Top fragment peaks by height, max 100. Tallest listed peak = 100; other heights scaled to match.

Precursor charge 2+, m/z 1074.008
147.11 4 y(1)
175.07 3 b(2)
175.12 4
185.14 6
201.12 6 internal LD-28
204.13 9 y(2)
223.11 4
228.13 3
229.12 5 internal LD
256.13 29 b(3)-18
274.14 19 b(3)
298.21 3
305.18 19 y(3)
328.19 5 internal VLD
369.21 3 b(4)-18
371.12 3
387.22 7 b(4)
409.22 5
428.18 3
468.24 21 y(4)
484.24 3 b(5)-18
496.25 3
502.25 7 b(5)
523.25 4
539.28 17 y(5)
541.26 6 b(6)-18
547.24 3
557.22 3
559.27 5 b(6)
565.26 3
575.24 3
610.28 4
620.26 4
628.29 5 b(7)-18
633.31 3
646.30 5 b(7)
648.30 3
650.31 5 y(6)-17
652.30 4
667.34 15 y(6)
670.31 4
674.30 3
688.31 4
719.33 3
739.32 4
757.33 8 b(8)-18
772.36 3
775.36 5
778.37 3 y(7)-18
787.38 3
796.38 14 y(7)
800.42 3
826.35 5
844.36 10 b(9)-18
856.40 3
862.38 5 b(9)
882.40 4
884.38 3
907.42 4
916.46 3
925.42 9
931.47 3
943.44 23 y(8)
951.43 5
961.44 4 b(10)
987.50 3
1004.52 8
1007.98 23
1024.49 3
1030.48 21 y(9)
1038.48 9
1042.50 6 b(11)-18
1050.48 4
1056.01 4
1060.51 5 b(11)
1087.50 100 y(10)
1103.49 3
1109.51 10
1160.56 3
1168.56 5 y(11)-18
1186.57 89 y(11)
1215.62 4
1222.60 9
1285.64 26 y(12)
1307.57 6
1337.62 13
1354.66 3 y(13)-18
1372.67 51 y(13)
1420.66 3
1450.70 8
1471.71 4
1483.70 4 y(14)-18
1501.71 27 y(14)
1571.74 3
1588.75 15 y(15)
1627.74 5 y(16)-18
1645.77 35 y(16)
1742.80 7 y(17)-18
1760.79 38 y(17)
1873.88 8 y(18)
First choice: SSVLDGSESVVGSFEQAYTGK (confidence 0.99)
Mods: none
Molecular formula: C92H143N23O36
Theoretical neutral mass: 2146.0066 Da
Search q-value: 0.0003
Measured neutral mass: 2146.001 Da
Order taken from the database: none

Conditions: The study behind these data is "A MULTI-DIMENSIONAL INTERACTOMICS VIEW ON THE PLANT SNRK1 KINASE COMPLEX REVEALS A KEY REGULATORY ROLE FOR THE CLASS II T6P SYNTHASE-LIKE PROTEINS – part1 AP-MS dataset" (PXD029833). organism=Arabidopsis thaliana. Protease used: trypsin.